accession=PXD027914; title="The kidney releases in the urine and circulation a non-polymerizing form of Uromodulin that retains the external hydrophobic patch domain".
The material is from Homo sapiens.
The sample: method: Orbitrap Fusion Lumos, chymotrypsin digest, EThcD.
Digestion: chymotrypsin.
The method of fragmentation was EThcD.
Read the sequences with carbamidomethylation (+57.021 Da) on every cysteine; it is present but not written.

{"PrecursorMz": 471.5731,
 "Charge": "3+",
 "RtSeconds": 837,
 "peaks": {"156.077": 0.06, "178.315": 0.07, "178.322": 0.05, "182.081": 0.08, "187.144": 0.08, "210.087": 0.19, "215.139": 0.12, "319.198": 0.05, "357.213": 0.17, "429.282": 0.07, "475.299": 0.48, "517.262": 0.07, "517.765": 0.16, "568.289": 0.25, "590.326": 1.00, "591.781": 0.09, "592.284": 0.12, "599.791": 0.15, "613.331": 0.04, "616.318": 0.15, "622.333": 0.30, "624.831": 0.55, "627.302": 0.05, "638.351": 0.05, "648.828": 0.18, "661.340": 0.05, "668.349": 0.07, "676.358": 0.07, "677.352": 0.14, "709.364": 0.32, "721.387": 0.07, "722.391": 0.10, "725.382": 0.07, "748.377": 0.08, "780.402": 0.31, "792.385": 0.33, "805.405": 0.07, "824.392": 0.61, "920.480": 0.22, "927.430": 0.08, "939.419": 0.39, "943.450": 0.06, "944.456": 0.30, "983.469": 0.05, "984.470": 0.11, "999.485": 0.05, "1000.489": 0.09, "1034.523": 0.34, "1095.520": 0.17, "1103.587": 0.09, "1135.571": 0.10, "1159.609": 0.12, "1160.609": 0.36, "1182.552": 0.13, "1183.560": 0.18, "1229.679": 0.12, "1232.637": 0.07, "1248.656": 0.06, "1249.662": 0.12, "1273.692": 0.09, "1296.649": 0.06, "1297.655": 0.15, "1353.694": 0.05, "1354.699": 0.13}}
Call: TISRDDSKNTLY, 99%
PTMs: none; Chemical formula: C59H97N17O23; Theoretical neutral mass: 1411.6943 Da; Matched intensity: 63%; Bond coverage: 10 of 11; Taxon: Homo sapiens
Fragment matches: 590.326 = c5, 824.392 = z7, 624.831 = c11(2+), 475.299 = c4, 939.419 = z8, 1034.523 = c9, 792.385 = c7, 709.364 = z6, 622.333 = z5, 568.289 = c10(2+), 920.480 = c8, 1183.560 = z10+H, 1095.520 = z9, 517.765 = c9(2+), 599.791 = y10(2+), 616.318 = b11(2+), 1182.552 = z10, 592.284 = z10(2+) 13C, 215.139 = b2, 1135.571 = c10, 591.781 = z10(2+), 187.144 = a2, 182.081 = y1, 725.382 = y6, 1248.656 = c11, 1296.649 = z11+H, 638.351 = y5, 999.485 = b9-H2O, 319.198 = c3